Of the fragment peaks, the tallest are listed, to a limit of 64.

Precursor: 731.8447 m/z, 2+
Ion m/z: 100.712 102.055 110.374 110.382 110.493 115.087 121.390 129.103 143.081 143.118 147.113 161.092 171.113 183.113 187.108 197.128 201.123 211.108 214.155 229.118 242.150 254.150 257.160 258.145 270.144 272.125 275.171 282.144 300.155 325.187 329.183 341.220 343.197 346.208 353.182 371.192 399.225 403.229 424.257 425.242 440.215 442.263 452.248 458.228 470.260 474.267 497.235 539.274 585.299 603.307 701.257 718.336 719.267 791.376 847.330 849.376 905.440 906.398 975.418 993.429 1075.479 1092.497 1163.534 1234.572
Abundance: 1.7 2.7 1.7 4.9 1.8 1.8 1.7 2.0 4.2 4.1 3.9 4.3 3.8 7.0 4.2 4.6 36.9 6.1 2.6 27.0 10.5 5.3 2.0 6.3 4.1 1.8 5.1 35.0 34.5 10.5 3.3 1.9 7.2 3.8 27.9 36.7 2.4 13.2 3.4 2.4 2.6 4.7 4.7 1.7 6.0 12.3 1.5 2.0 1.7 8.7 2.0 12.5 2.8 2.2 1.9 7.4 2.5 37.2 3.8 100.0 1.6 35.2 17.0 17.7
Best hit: EVAAVSGMDEAGAQK, probability 99%
Modifications: none
Monoisotopic mass: 1461.6770 Da
Precursor error: -1.4 ppm
Bond coverage: 13 of 14
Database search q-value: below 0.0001
Source protein: Transcriptional regulator, CarD family (Pden_1825, A1B328)
Taxon: Paracoccus denitrificans
Observed mass: 1461.675 Da
Order taken from the database: E1-V2
Ion assignments:
| m/z | ion |
|---|---|
| 102.055 | a1 |
| 115.087 | int(AA-CO) |
| 129.103 | y1-H2O |
| 143.081 | int(AA) |
| 143.118 | int(VA-CO) |
| 147.113 | y1 |
| 171.113 | int(VA) |
| 187.108 | int(VS) |
| 201.123 | a2 |
| 211.108 | b2-H2O |
| 229.118 | b2 |
| 242.150 | int(VAA) |
| 257.160 | y2-H2O |
| 258.145 | y2-NH3 |
| 275.171 | y2 |
| 282.144 | b3-H2O |
| 300.155 | b3 |
| 329.183 | y3-NH3 |
| 341.220 | int(VAAV) |
| 343.197 | a4 |
| 346.208 | y3 |
| 353.182 | b4-H2O |
| 371.192 | b4 |
| 403.229 | y4 |
| 442.263 | a5 |
| 452.248 | b5-H2O |
| 470.260 | b5 |
| 474.267 | y5 |
| 585.299 | y6-H2O |
| 603.307 | y6 |
| 718.336 | y7 |
| 849.376 | y8 |
| 906.398 | y9 |
| 975.418 | y10-H2O |
| 993.429 | y10 |
| 1075.479 | y11-NH3 |
| 1092.497 | y11 |
| 1163.534 | y12 |
| 1234.572 | y13 |

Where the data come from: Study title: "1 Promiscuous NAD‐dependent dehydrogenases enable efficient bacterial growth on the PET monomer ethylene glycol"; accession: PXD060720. Derived from Paracoccus denitrificans SD1. The sample: material: cells. Protease: trypsin. Setup: Orbitrap Exploris 480, HCD.